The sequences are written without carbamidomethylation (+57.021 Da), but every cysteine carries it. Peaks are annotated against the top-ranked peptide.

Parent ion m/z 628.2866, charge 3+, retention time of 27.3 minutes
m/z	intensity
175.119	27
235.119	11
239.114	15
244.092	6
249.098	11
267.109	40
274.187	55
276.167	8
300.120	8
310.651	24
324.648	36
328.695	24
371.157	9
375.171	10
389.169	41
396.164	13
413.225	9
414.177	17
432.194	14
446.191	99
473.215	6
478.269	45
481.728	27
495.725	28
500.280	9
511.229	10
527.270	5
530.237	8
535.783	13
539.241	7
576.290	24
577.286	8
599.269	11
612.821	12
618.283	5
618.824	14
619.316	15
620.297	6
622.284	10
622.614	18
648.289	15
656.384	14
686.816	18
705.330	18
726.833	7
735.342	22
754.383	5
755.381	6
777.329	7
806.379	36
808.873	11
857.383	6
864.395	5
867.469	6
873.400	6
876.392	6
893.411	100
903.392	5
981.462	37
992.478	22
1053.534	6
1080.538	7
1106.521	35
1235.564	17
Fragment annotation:
  175.119 y1+
  235.119 int PH
  239.114 a2+
  244.092 int EN
  249.098 b2-H2O+
  267.109 b2+
  276.167 y2+
  324.648 b5++
  389.169 b6++
  396.164 b3-H2O+
  413.225 y3+
  414.177 b3+
  446.191 b7++
  495.725 b8++
  511.229 b4+
  530.237 b9-H2O++
  539.241 b9++
  576.290 y4+
  618.283 y10++
  620.297 a5+
  622.284 prec-H2O+++
  622.614 prec-NH3+++
  648.289 b5+
  686.816 y11++
  705.330 y5+
  726.833 y12-NH3++
  735.342 y12++
  777.329 b6+
  806.379 y6+
  808.873 y13++
  864.395 y14-H2O++
  873.400 y14++
  876.392 y7-NH3+
  893.411 y7+
  992.478 y8+
  1106.521 y9+
  1235.564 y10+
Ranked matches:
1. HEFPHENVSTEYHTR (0.99)
Modified residues: none | Monoisotopic mass: 1881.8394 Da | Mass error: -0.8 ppm | Explained intensity: 66% | Cleavages seen: 14 of 14 | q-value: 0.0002 | Precursor neutral mass: 1881.838 Da

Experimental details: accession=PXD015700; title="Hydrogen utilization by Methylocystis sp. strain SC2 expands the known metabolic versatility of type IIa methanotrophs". The sample was taken from Methylocystis hydrogenophila. The sample: strain: SC2; material: cells. Proteolysis: trypsin. Instrument for these spectra: Q Exactive.